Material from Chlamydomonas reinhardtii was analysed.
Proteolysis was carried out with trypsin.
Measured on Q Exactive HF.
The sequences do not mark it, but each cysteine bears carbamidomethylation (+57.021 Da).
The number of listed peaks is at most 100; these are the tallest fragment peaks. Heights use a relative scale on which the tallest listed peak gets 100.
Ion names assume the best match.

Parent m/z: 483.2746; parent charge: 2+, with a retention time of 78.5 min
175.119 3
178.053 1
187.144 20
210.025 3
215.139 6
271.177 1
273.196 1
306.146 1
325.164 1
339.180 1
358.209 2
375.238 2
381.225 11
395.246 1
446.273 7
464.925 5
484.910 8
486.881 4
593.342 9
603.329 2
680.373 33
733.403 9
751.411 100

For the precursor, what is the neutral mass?
Neutral mass: 964.535 Da; formula: (m/z − 1.00728) × 2.

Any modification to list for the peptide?
Nope.

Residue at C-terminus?
That is arginine (R).

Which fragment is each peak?
- y1, 175.119
- a2, 187.144
- b2, 215.139
- y2-NH3, 271.177
- int ASF, 306.146
- y3-NH3, 358.209
- y3, 375.238
- y4, 446.273
- y5, 593.342
- y6, 680.373
- y7-H2O, 733.403
- y7, 751.411

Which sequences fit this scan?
{"TLASFASLR": 0.99}

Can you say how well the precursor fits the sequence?
The m/z calculates to 483.2744, so the error is +0.5 ppm.

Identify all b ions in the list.
b2.

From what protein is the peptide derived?
3-beta hydroxysteroid dehydrogenase/isomerase domain-containing protein (CHLRE_12g518650v5, A8J664), residues 370 to 378.

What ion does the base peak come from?
The ion observed at m/z 751.411 is y7. It represents the last 7 residues (ASFASLR), charge 1+.